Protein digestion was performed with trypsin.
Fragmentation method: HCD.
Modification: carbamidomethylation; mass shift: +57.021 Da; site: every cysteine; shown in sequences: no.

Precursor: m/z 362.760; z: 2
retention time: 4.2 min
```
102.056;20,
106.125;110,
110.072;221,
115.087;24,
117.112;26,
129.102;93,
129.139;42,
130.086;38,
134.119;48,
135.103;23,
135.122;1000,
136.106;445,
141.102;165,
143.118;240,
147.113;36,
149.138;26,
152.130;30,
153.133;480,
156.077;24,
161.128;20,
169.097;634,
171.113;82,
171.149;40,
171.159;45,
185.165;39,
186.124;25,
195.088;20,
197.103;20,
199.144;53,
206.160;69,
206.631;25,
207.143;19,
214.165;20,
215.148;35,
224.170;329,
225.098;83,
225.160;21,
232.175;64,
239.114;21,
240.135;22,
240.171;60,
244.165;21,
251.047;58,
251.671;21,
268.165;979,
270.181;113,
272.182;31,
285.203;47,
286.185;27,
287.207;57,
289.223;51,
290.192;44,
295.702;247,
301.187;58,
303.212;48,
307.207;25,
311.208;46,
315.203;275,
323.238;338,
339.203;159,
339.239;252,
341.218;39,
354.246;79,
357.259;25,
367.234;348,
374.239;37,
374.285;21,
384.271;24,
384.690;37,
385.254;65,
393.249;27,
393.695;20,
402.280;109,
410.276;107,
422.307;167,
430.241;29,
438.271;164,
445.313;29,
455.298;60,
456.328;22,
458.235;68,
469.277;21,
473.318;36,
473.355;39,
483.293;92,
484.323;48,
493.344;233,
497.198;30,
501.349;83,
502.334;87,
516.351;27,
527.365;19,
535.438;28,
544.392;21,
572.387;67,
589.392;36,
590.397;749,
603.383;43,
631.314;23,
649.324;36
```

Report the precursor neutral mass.
Subtract 1.00728 from the m/z and multiply the result by 2: 723.505 Da.

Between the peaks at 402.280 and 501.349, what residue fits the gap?
With a residue mass of 99.068, valine (V) matches the gap of 99.069.

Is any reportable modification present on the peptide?
Yes (a heavy SILAC label on K1 and a heavy SILAC label on K7).

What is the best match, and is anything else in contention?
K(+6.02)PAVVAK(+6.02)
Posterior probability: 0.99
Runners-up: none in contention

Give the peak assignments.
y1-H2O 135.122
internal-PAV 268.165
y6 590.397
y1 153.133
y1-NH3 136.106
internal-PAVV 367.234
y3 323.238
y2 224.170
y6++ 295.702
y5 493.344
y4 422.307
internal-PAVVA 438.271
internal-AVV 270.181
b4 402.280
b5 501.349
precursor-NH3++ 354.246
y2-H2O 206.160
b6 572.387
b4-NH3 385.254
b2 232.175
b5-NH3 484.323
b3 303.212
b3-H2O 285.203
a5 473.355
internal-AVVA 341.218
b2-NH3 215.148
b3-NH3 286.185
b4-H2O 384.271
a6 544.392
a4 374.285
b2-H2O 214.165
y2-NH3 207.143